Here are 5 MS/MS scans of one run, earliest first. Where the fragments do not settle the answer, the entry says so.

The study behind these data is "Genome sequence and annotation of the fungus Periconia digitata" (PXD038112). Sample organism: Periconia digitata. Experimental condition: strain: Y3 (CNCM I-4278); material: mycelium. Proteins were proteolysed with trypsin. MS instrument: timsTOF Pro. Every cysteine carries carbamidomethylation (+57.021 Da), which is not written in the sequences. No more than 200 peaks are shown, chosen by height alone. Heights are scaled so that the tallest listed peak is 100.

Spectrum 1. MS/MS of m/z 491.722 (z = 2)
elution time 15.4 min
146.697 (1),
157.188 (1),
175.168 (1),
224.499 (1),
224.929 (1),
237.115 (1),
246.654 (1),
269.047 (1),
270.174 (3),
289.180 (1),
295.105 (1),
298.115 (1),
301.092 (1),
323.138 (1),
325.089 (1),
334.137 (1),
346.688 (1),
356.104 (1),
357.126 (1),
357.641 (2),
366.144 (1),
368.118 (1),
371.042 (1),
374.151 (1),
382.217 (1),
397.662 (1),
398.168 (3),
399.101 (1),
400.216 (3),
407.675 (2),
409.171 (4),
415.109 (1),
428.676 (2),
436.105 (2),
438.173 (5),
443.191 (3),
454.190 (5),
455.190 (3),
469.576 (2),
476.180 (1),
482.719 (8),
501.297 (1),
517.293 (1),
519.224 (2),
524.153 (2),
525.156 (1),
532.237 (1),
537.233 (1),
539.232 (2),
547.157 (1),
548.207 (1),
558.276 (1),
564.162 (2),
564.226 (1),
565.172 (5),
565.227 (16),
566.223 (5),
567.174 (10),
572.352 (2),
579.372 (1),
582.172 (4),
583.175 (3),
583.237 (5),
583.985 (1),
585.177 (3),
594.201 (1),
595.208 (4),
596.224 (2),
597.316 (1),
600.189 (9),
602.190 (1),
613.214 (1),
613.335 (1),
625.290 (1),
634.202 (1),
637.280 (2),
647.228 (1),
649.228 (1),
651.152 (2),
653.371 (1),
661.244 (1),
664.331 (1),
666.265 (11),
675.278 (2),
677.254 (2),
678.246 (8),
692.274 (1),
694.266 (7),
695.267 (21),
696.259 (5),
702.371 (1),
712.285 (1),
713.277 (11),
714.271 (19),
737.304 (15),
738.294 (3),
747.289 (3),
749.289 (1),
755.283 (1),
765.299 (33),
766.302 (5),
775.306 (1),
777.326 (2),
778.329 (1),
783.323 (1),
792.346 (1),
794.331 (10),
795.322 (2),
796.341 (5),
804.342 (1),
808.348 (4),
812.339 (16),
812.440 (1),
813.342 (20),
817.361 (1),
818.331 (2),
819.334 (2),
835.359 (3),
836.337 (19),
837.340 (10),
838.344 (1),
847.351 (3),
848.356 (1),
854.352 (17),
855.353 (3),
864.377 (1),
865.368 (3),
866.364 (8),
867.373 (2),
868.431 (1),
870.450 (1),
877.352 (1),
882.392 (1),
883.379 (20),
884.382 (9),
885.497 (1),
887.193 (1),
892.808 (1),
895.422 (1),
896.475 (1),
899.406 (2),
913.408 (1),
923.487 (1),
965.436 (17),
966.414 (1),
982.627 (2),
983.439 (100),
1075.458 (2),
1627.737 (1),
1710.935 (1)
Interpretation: VAVLEEAAK, carrying an iron(III) ion in place of three protons (+52.911 Da) at an undetermined site [90%]
Annotation: 397.66 y7-H2O++, 398.17 y7-NH3++, 400.22 y4-H2O, 482.72 precursor-H2O++, 565.23 b5, 582.17 y5-H2O, 600.19 y5, 694.27 b6, 695.27 y6-H2O, 696.26 y6-NH3, 713.28 y6, 737.30 a7, 747.29 b7-H2O, 765.30 b7, 766.30 b7 13C, 794.33 y7-H2O, 795.32 y7-NH3, 808.35 a8, 812.34 y7, 818.33 b8-H2O, 819.33 b8-H2O 13C, 836.34 b8, 837.34 b8 13C, 838.34 b8 13C2, 865.37 y8-H2O, 866.36 y8-NH3, 867.37 y8-NH3 13C, 883.38 y8, 884.38 y8 13C

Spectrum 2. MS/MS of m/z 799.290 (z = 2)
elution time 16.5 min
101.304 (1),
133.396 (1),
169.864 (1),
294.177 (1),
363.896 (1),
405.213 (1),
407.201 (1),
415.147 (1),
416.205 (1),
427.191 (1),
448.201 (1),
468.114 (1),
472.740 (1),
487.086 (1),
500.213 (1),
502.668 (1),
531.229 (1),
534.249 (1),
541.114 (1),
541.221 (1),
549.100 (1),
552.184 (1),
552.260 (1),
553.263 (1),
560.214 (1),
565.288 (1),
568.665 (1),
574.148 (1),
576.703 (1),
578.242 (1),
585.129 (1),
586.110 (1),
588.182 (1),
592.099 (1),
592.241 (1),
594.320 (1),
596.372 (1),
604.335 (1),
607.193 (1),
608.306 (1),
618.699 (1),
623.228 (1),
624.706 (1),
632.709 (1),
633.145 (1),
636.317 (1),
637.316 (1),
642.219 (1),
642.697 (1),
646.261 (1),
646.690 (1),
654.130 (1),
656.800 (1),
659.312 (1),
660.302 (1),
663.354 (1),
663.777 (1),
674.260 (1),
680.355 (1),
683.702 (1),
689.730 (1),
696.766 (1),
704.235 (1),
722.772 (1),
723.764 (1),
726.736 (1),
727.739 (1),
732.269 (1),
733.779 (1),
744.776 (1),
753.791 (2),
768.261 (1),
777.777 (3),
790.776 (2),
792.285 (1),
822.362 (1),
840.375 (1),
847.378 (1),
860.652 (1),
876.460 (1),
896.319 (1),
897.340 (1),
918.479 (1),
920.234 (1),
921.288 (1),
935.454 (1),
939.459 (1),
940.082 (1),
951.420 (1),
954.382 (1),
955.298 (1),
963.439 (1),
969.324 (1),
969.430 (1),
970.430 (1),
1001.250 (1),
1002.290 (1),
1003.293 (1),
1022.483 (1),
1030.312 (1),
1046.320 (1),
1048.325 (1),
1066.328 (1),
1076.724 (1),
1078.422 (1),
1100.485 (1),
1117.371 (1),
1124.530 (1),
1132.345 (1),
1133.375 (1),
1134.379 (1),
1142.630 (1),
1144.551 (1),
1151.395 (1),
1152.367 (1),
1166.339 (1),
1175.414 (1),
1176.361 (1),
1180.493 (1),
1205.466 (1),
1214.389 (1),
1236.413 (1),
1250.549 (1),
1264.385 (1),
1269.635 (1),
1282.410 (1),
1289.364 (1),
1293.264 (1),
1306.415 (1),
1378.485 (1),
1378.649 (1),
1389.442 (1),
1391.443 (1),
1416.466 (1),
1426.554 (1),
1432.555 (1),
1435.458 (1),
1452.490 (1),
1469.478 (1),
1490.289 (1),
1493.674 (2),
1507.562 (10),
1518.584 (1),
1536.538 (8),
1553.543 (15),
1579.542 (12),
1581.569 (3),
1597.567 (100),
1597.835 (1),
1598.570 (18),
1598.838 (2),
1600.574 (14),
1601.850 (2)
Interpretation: DTVMEECKEEFK + an iron(III) ion in place of three protons (+52.911 Da) (site open) [40%]
Annotation: 294.18 y2, 405.21 y3-H2O, 534.25 y4-H2O, 552.26 y4, 553.26 y4 13C, 588.18 b9++, 632.71 y9-H2O++, 680.36 y5, 790.78 precursor-NH3++, 951.42 y7-H2O, 969.43 y7, 970.43 y7 13C, 1046.32 b8, 1133.38 y8-H2O, 1134.38 y8-H2O 13C, 1151.40 y8, 1282.41 y9, 1597.57 precursor, 1598.57 precursor 13C

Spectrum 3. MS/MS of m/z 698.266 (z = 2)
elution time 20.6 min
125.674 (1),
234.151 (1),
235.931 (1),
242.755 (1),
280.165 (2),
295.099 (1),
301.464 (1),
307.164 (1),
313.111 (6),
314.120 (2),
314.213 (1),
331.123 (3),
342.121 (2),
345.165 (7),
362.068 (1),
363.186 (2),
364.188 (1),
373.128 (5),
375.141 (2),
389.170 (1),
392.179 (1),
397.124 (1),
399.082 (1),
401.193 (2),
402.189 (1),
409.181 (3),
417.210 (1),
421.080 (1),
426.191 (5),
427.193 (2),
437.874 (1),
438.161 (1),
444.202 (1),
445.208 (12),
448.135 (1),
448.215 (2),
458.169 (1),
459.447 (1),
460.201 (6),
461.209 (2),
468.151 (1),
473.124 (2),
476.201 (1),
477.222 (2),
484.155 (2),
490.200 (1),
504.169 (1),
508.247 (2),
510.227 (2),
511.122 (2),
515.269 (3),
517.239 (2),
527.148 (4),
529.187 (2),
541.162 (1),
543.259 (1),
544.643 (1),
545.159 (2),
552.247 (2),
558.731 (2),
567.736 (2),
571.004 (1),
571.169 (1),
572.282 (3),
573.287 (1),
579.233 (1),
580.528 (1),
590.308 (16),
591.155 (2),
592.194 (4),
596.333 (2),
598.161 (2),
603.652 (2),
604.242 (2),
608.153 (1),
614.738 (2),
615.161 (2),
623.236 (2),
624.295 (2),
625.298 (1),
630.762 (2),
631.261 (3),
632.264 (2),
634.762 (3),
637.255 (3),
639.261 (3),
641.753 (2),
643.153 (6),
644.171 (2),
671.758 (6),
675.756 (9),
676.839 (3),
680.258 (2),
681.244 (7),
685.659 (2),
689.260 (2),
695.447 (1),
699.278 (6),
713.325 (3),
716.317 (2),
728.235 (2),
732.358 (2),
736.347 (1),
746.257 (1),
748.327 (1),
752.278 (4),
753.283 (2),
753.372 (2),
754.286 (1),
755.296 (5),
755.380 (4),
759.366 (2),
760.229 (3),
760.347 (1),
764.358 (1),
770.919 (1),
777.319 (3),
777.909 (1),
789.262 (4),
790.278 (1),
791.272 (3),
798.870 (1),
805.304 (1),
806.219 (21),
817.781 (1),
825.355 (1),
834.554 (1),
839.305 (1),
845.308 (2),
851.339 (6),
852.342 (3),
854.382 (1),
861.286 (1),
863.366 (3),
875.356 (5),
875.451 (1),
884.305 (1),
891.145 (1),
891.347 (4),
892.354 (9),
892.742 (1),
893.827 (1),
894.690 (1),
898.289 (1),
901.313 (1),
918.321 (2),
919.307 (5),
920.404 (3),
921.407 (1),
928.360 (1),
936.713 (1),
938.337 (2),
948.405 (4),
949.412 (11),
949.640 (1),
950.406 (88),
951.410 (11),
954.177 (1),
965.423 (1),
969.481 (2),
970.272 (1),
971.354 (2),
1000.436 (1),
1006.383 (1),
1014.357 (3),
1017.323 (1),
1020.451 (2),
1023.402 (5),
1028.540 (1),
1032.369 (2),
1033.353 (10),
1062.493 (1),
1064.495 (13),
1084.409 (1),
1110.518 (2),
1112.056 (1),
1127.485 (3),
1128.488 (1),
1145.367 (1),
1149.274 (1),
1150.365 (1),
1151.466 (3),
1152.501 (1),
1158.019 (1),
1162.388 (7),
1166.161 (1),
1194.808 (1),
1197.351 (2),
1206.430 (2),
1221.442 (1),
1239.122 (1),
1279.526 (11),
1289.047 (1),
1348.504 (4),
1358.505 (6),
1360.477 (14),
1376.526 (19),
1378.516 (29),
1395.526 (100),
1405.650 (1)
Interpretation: DEQMDYLNESK and an aluminium ion in place of three protons (+23.958 Da), position not fixed by the fragments [90%]
Annotation: 363.19 y3, 373.13 b3, 438.16 y7-NH3++, 460.20 y4-NH3, 461.21 y4-NH3 13C, 477.22 y4, 504.17 b4, 590.31 y5, 615.16 a5, 643.15 b5, 689.26 precursor-H2O++, 736.35 y6-NH3, 753.37 y6, 806.22 b6, 892.35 y7, 919.31 b7, 1006.38 y8-NH3, 1023.40 y8, 1033.35 b8, 1145.37 b9-NH3, 1151.47 y9, 1162.39 b9, 1395.53 precursor

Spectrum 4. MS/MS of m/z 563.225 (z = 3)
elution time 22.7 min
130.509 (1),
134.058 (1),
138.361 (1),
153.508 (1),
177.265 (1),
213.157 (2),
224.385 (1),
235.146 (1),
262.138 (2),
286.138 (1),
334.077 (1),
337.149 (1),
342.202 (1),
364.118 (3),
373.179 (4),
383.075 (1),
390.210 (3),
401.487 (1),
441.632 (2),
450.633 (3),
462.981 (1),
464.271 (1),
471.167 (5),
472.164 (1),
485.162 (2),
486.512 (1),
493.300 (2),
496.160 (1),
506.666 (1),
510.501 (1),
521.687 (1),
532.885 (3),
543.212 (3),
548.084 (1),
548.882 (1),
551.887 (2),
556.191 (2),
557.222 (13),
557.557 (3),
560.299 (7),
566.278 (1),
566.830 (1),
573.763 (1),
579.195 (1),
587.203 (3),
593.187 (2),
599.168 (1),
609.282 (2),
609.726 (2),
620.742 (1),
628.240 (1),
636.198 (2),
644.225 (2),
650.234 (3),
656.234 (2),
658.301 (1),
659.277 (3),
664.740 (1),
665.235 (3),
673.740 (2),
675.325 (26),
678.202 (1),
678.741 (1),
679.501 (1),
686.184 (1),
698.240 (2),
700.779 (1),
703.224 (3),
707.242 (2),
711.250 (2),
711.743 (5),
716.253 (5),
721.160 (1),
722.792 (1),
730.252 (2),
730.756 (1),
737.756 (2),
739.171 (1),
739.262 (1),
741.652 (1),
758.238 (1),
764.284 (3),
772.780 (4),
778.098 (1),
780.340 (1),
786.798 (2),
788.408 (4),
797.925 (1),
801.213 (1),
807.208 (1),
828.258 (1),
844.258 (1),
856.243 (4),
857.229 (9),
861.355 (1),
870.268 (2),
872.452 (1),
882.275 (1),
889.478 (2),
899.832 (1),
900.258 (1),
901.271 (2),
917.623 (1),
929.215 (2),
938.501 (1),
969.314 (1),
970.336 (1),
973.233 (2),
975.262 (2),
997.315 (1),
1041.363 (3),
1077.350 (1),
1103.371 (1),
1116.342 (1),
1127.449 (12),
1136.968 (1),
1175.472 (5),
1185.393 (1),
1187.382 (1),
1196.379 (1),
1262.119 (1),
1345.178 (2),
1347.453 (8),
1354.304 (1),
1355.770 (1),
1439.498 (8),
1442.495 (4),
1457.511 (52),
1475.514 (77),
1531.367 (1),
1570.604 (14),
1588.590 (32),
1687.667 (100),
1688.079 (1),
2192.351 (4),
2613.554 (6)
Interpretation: VIEECDTIDGIQDK, carrying an iron(III) ion in place of three protons (+52.911 Da) at an undetermined site [90%]
Annotation: 213.16 b2, 262.14 y2, 286.14 internal IDG, 342.20 b3, 557.22 precursor-H2O+++, 557.56 precursor-H2O+++ 13C, 560.30 y5, 573.76 y10-H2O++, 658.30 y6-NH3, 664.74 y11-H2O++, 665.24 y11-NH3++, 673.74 y11++, 675.33 y6, 788.41 y7, 900.26 b7, 1185.39 b10, 1457.51 y12-H2O, 1475.51 y12, 1570.60 y13-H2O, 1588.59 y13, 1687.67 precursor

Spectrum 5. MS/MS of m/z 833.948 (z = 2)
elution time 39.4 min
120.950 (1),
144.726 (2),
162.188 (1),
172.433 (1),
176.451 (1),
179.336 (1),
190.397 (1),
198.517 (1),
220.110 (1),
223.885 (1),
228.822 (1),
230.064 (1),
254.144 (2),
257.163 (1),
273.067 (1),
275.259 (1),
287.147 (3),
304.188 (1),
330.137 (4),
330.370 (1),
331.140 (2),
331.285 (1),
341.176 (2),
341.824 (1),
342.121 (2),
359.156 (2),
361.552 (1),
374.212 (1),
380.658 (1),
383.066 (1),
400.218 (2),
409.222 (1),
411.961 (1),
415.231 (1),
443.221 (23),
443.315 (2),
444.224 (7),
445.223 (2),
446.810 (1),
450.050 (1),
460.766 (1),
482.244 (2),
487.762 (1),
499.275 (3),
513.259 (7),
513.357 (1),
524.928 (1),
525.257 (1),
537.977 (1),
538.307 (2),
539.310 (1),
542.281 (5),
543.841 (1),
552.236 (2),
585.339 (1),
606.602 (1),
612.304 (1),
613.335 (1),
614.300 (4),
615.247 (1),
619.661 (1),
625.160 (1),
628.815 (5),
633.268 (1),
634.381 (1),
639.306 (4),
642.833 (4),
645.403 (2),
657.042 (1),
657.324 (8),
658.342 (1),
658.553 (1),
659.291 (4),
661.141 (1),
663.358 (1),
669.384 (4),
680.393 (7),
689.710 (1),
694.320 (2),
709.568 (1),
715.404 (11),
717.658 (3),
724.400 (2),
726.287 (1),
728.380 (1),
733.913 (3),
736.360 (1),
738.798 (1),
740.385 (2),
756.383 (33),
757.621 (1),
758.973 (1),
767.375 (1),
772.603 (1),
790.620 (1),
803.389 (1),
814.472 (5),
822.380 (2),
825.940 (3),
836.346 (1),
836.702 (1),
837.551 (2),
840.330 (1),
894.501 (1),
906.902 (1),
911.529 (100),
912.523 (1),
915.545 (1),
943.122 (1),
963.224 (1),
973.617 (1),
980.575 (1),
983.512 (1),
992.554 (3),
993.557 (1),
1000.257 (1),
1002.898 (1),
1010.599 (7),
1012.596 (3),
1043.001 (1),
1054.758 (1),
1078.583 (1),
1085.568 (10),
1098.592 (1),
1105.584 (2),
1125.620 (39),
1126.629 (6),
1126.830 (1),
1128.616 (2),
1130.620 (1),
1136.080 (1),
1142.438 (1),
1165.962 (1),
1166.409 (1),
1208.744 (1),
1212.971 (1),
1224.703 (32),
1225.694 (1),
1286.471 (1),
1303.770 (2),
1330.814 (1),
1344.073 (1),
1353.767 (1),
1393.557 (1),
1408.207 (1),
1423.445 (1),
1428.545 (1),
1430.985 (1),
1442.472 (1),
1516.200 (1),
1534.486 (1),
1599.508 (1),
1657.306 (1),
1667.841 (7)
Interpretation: (+43.01)-TGQIVDVPVGEALLGR [40%]
Annotation: 330.14 b3, 443.22 b4, 444.22 b4 13C, 445.22 b4 13C2, 525.26 b5-NH3, 542.28 b5, 639.31 b6-H2O, 657.32 b6, 669.38 y13++, 715.40 y7, 724.40 y14-H2O++, 756.38 b7, 814.47 y8, 894.50 y9-NH3, 911.53 y9, 1010.60 y10, 1125.62 y11, 1126.63 y11 13C, 1224.70 y12